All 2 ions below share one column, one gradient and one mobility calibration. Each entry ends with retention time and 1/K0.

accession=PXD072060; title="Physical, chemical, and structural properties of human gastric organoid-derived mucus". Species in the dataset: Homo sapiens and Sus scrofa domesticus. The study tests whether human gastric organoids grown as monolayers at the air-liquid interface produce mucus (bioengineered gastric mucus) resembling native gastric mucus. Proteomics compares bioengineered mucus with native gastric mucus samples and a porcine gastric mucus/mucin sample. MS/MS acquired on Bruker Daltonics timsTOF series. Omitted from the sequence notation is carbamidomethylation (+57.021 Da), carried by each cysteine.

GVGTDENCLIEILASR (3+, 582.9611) RT 57.9 min; 1/K0 = 0.808
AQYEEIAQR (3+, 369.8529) RT 15.6 min; 1/K0 = 0.677